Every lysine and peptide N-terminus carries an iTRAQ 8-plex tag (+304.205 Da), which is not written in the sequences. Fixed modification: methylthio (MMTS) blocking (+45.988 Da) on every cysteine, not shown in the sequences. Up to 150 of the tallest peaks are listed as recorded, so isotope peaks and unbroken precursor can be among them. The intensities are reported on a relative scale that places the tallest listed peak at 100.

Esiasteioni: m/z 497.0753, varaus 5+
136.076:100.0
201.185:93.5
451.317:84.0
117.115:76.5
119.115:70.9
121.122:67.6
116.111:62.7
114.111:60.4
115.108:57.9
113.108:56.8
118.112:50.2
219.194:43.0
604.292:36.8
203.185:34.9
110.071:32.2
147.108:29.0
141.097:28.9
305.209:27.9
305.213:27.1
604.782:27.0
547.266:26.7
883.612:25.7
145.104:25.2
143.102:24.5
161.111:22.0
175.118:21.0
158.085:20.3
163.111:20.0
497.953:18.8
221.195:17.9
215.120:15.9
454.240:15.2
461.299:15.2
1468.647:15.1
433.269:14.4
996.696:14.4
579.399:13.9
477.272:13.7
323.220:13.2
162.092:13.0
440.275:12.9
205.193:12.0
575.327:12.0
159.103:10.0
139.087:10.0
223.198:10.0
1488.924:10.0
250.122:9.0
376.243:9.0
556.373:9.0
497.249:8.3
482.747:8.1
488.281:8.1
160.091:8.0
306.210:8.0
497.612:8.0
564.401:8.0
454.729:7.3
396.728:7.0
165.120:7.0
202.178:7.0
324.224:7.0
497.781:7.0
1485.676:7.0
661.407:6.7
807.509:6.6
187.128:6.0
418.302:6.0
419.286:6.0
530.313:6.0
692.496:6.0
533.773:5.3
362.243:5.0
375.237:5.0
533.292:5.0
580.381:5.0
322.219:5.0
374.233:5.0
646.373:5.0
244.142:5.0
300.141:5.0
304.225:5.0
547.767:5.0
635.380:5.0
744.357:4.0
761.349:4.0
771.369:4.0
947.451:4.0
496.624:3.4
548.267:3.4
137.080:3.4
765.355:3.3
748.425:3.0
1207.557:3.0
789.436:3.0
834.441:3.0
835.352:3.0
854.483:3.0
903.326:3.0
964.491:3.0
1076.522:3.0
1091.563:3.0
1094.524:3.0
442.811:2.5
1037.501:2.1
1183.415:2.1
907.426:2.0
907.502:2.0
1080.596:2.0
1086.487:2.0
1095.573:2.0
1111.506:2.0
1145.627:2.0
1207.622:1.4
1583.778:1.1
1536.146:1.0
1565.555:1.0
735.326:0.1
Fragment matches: y1 (451.317), y2 (883.612), y3 (996.696), y4 2+ (556.373), b4 2+ (396.728), b5 2+ (454.240), b6 (964.491), b6 2+ (482.747), b7 2+ (547.266), b8 (1207.557), b8 2+ (604.292), b10 (1485.676), b2-NH3 (575.327), b3-NH3 (646.373), b6-NH3 (947.451), b7-NH3 (1076.522), b10-NH3 (1468.647), Y immonium (136.076), intact tag (305.213), reporter ion (113.108), reporter ion (114.111), reporter ion (115.108), reporter ion (116.111), reporter ion (117.115), reporter ion (118.112), reporter ion (119.115), reporter ion (121.122), Y immonium iso1 (137.080), b7 2+ iso1 (547.767), b7 2+ iso2 (548.267)
Assignment: MRAEDGENYDIKK
Estimated confidence: confident, 99%
PTMs: only the fixed ones
Elemental formula: C86[13C]21H177N28[15N]3O33S
Calculated mass: 2480.3461 Da
Mass error: -2.4 ppm
Matched intensity: 50%
Backbone bonds with an ion: 9 of 12
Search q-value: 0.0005
Source protein: Tubulin-specific chaperone A (TBCA, O75347)
Residues: 40-52
Measured neutral mass: 2480.340 Da

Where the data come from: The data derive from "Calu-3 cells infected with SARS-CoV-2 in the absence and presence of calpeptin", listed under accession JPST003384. The sample was taken from Homo sapiens. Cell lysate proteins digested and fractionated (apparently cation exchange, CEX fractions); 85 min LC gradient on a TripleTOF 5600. The sample: strain: Calu-3; material: cells. The digesting enzyme was trypsin. The instrument was TripleTOF 5600.